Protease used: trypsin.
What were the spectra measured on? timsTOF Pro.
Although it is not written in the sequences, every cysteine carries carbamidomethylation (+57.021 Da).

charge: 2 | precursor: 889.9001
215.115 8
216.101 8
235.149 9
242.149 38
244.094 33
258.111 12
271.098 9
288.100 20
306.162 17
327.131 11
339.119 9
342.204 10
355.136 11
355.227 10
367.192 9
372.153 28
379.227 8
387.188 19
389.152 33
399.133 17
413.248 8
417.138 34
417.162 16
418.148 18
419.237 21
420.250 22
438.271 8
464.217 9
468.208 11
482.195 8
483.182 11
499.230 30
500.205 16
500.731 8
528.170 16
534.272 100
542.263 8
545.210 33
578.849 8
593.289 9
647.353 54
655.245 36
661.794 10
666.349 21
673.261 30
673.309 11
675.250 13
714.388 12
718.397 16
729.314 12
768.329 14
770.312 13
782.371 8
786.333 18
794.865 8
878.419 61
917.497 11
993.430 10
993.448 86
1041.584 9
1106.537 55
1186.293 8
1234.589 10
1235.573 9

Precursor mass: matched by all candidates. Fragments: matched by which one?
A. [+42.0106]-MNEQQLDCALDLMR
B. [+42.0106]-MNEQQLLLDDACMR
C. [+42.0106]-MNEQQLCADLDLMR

Best fit: A
The matched b and y ions number 14 for A, 9 for B and 12 for C.

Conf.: high, 99%
Annotation: 306.162 is y2+, 419.237 is y3+, 534.272 is y4+, 647.353 is y5+, 718.397 is y6+, 878.419 is y7+, 993.448 is y8+, 1106.537 is y9+, 1234.589 is y10+, 288.100 is b2+, 417.138 is b3+, 545.210 is b4+, 673.261 is b5+, 786.333 is b6+, 673.309 is y11-NH3++, 794.865 is y13-NH3++, 399.133 is b3-H2O+, 528.170 is b4-NH3+, 655.245 is b5-H2O+, 768.329 is b6-H2O+, 389.152 is a3+, 242.149 is int. QL, 244.094 is int. NE, 342.204 is int. LDL, 372.153 is int. NEQ